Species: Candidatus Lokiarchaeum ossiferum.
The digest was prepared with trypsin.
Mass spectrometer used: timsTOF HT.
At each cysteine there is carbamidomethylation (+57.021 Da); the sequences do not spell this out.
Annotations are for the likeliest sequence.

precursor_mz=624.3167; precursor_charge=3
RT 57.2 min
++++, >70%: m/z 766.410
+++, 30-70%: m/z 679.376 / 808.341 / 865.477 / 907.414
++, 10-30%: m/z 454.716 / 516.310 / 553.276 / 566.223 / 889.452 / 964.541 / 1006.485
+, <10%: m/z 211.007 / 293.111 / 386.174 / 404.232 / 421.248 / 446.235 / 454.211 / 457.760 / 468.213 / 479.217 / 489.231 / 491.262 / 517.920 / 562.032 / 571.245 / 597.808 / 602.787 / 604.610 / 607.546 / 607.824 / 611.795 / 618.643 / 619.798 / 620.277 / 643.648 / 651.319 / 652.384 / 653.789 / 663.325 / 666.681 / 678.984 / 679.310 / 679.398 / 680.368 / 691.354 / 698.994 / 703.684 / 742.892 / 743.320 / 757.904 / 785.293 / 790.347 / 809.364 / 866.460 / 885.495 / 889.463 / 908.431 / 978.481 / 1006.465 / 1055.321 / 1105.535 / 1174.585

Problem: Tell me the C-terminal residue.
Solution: R (arginine).

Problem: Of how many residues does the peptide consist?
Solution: Length: 16 residues.

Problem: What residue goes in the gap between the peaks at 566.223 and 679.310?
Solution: The gap equals 113.087 and corresponds to leucine or isoleucine (L/I), which has a residue mass of 113.084.

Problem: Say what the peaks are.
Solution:
ion	m/z
y4	516.310
y5	679.376
y6	766.410
y7	865.477
y8	964.541
b5	566.223
b6	679.310
b7	808.341
b8	907.414
b8(2+)	454.211
b9	1006.485
b10	1105.535
b10(2+)	553.276
b7-18	790.347
b11-18	1174.585
a9	978.481
p-17(3+)	618.643
int(SYID)	479.217

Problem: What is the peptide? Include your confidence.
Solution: THDPDLEVVVSYIDIR (99%)

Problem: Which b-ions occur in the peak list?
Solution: b5, b6, b7, b8, b9 and b10.

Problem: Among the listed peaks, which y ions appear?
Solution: y4, y5, y6, y7 and y8.